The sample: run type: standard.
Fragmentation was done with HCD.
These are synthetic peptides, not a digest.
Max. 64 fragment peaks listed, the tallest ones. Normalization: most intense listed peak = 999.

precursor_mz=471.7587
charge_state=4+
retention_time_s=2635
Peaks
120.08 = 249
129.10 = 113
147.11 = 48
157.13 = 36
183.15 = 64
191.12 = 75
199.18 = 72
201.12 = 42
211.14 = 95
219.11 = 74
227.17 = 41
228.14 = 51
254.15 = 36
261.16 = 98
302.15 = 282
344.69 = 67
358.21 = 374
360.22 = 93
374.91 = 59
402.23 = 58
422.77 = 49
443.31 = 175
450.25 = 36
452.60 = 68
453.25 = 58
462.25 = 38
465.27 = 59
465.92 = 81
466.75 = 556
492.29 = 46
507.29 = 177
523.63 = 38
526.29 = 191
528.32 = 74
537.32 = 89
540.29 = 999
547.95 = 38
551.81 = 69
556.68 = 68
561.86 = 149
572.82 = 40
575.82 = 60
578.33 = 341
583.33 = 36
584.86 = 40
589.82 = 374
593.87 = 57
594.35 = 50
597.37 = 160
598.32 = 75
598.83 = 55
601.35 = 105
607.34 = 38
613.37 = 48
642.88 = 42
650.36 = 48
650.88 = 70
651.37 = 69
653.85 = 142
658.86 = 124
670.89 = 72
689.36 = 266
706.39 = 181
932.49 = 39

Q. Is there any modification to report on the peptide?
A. None to report.

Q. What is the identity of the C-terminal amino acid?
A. That is lysine (K).

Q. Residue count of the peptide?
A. Residues: 16.

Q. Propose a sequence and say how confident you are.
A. LRHIGPEEFVQAFVNK, probability 0.99

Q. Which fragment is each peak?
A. 120.08 -> immonium F, 129.10 -> y1-H2O, 147.11 -> y1, 191.12 -> internal-AF-CO, 219.11 -> internal-AF, 228.14 -> internal-VQ, 254.15 -> y4++, 261.16 -> y2, 360.22 -> y3, 402.23 -> b7++, 466.75 -> b8++, 507.29 -> y4, 540.29 -> b9++, 578.33 -> y5, 589.82 -> b10++, 653.85 -> b11++, 689.36 -> b12++, 706.39 -> y6, 932.49 -> b8

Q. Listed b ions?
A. b7, b8, b9, b10, b11 and b12.

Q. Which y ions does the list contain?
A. y1, y2, y3, y4, y5 and y6.

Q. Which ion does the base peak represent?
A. Assignment for m/z 540.29: b9++, i.e. the first 9 residues (LRHIGPEEF), charge 2+.